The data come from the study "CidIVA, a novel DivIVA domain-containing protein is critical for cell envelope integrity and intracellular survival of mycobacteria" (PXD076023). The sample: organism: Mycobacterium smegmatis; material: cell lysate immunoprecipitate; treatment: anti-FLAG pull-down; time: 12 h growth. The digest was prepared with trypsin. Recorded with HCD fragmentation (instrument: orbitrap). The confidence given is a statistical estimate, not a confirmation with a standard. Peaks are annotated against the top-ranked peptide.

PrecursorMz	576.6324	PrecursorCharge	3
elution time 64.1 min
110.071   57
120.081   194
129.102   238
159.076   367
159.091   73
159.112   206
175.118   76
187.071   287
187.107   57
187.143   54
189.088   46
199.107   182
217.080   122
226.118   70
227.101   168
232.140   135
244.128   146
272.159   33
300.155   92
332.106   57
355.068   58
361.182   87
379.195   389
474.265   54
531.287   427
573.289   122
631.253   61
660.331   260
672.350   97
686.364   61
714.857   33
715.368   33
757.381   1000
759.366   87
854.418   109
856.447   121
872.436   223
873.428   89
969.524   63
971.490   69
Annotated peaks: [(175.118, "y1 +R"), (232.140, "y2 +G"), (361.182, "y3 +E"), (474.265, "y4 +I"), (531.287, "y5 +G"), (660.331, "y6 +E"), (757.381, "y7 +P"), (379.195, "y7²⁺"), (856.447, "y8 +V"), (969.524, "y9 +L"), (714.857, "y13²⁺"), (187.071, "b2 +DA"), (300.155, "b3 +L"), (631.253, "b6 +SED"), (872.436, "b8 +KL"), (971.490, "b9 +V"), (854.418, "b8-H2O"), (159.076, "a2"), (272.159, "a3"), (189.088, "internal-SE-CO"), (199.107, "internal-PE-CO"), (217.080, "internal-SE"), (227.101, "internal-PE"), (244.128, "internal-DK"), (332.106, "internal-SED")]
Ranked matches:
1. DALSEDKLVPEGIEGR, probability 99%
Modified residues: none
Molecular formula: C73H122N20O28
Calculated mass: 1726.8737 Da
Explained intensity: 75%
Bonds covered: 12 of 15
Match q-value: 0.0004
Residues the ladder does not order: D1-A2, S4-D6